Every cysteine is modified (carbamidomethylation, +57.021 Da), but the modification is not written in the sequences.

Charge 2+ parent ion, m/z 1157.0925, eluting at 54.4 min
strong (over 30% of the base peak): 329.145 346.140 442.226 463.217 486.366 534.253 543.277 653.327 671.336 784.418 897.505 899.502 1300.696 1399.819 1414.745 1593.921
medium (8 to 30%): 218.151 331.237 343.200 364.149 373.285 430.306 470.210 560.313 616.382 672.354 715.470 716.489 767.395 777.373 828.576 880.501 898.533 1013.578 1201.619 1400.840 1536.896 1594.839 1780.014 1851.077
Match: (+42.01)-ASYVAWGHSTVVNPWGEVLAK
Conf.: 0.90
Close rivals: -
Modifications: acetylation on the N-terminus
Molecular formula: C108H157N27O30
Calculated monoisotopic mass: 2312.1590 Da
Explained intensity: 18%
Backbone bonds with an ion: 7 of 20
Source protein: Omega-amidase NIT2 (NIT2, Q9NQR4)
Taxon: Homo sapiens
Measured neutral mass: 2312.170 Da
Peaks accounted for:
899.502: y8
534.253: b5
463.217: b4
346.140: b3-H2O
364.149: b3
218.151: y2
331.237: y3
430.306: y4

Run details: Organism(s): Homo sapiens. Cleaved with trypsin. Fragmentation was done with HCD.